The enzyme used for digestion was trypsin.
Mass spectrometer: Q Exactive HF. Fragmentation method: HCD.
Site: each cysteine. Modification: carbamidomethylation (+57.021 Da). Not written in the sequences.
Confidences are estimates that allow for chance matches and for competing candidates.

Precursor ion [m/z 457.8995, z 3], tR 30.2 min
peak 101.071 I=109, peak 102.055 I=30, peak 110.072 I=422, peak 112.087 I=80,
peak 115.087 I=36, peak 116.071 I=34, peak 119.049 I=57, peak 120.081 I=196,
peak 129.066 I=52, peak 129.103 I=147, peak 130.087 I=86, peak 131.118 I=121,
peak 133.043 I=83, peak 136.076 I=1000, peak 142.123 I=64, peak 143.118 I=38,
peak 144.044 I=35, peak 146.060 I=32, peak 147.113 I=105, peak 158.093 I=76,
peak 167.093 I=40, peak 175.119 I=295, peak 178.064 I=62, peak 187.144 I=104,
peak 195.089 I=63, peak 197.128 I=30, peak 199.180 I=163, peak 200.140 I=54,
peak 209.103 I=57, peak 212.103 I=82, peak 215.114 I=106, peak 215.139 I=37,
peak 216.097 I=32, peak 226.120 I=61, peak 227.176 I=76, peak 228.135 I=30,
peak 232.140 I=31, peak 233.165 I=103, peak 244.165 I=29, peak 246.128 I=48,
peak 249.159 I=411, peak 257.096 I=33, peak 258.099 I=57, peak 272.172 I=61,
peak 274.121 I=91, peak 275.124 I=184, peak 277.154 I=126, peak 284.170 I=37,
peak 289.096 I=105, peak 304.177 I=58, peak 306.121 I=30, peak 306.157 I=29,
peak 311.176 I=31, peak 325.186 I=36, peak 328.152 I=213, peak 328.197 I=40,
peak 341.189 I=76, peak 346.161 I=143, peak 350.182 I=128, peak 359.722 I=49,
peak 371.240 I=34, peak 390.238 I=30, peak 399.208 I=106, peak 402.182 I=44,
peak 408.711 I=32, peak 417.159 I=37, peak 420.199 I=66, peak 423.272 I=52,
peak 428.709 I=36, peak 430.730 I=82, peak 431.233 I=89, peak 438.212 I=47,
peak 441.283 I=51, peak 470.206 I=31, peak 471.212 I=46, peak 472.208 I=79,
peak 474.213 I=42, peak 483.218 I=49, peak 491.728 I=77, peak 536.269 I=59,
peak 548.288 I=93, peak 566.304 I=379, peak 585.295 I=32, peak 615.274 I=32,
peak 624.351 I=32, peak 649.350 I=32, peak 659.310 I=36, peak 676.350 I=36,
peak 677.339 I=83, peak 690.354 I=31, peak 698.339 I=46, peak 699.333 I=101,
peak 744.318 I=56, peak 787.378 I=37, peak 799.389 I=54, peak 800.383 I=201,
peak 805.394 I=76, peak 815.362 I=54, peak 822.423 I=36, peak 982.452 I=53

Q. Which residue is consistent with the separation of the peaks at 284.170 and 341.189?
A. Gap 57.019: glycine (G), residue mass 57.021.

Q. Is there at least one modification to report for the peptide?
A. Modifications to report: none.

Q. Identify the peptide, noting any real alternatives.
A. YLLCQQPQGHK
Certainty: 0.99
Alternatives: none

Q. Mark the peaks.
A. 136.076 = imm. Y | 110.072 = imm. H | 249.159 = a2 | 566.304 = y5 | 328.152 = y8+++ | 129.103 = y1-H2O | 277.154 = b2 | 101.071 = imm. Q | 147.113 = y1 | 130.087 = y1-NH3 | 677.339 = y6-NH3 | 133.043 = imm. C(cam) | 491.728 = y8++ | 805.394 = y7-NH3 | 341.189 = y3 | 420.199 = int PQGH | 982.452 = y8 | 483.218 = y8-NH3++ | 402.182 = int LCQ | 284.170 = y2 | 822.423 = y7 | 390.238 = b3